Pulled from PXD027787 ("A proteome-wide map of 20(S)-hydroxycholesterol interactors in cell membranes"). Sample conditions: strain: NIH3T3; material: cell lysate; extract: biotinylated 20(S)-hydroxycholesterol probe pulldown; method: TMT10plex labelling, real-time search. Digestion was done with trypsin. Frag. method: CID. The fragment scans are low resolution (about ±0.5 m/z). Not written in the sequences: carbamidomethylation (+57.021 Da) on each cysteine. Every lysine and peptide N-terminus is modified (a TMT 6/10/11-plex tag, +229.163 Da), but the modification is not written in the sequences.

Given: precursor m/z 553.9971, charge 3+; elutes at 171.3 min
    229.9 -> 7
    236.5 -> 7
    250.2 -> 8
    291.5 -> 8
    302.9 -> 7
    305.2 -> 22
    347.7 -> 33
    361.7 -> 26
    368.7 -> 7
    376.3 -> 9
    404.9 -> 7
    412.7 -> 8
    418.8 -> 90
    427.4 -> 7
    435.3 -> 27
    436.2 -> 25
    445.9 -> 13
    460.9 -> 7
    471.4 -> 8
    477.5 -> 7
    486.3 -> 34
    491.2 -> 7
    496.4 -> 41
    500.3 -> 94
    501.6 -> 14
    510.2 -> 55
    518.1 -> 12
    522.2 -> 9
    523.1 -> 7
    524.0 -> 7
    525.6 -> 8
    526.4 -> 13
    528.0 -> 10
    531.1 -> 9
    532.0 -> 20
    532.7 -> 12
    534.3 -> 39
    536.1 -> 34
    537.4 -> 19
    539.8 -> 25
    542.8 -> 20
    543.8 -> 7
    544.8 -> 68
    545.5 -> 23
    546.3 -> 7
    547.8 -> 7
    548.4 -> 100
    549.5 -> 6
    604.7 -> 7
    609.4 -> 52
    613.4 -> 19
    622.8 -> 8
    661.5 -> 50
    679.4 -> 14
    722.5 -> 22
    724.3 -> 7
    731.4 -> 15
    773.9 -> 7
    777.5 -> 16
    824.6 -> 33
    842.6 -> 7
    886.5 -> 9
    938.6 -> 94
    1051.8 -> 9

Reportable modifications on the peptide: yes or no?
No, nothing to report.

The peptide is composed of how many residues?
11 amino acid residues.

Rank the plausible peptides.
EHLINYIIFLR
Confidence: 99%
Alternatives: none

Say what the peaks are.
y3 (435.3) | y4 (548.4) | y5 (661.5) | y6 (824.6) | y7 (938.6) | y8 (1051.8) | y8++ (526.4) | b2 (496.4) | b3 (609.4) | b3++ (305.2) | b4 (722.5) | b4++ (361.7) | b5++ (418.8) | b6++ (500.3) | b8++ (613.4) | y7-H2O++ (460.9) | y4 M+1 (549.5)

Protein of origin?
Transmembrane protein 41B (Tmem41b, Q8K1A5), residues 195 to 205.

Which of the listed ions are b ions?
b2, b3, b4, b5, b6 and b8.